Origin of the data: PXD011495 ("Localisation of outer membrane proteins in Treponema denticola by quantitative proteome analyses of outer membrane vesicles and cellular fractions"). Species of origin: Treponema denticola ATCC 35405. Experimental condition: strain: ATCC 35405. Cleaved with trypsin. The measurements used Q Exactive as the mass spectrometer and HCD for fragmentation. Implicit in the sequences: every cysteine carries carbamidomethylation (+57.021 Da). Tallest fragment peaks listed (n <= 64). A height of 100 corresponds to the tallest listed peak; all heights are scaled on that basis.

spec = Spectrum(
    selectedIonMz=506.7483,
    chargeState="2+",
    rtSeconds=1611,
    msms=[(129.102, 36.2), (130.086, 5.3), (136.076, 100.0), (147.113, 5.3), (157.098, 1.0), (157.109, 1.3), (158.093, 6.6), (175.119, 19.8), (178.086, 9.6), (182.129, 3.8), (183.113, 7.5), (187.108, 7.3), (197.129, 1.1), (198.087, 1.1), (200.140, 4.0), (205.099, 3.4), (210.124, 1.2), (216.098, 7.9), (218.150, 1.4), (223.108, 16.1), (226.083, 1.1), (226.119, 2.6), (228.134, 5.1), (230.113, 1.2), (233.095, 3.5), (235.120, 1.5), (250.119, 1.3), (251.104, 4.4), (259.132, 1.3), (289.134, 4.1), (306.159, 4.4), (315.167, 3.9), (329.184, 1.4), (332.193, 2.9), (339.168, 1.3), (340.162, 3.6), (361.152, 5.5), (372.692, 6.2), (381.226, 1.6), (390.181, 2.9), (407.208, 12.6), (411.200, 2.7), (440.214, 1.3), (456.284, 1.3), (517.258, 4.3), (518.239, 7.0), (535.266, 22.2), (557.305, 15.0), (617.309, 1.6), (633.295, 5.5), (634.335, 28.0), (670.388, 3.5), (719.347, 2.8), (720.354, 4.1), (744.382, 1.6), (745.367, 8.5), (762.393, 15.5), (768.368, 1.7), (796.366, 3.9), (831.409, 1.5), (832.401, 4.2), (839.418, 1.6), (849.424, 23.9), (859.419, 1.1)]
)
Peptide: YSQVQTMR
Match confidence: 99%
Modifications: none | Monoisotopic mass: 1011.4808 Da | Error: +1.3 ppm | Explained intensity: 70% | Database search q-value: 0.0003 | Measured neutral mass: 1011.482 Da
Peak annotations: y1 +R (175.119), y2 +M (306.159), y3 +T (407.208), y4 +Q (535.266), y5 +V (634.335), y6 +Q (762.393), y7 +S (849.424), b2 +YS (251.104), y1-H2O (157.109), y1-NH3 (158.093), y2-NH3 (289.134), y3-NH3 (390.181), y4-H2O (517.258), y4-NH3 (518.239), y4-H2O^2 (259.132), y5-NH3 (617.309), y6-H2O (744.382), y6-NH3 (745.367), y6-H2O^2 (372.692), y7-H2O (831.409), y7-NH3 (832.401), b2-H2O (233.095), b3-H2O (361.152), a2 (223.108), int(SQ-H2O) (198.087), int(QV-CO) (200.140), int(SQ) (216.098), int(QV) (228.134), int(QT) (230.113), int(SQV) (315.167), int(VQT) (329.184), imm. Y (136.076)
Apparently also in the isolation window: DVKIPQNAK, charge 2, m/z 506.79; its peaks: y1 (147.113), y2 (218.150), y3 (332.193), b4 (456.284), y5 (557.305), y6 (670.388)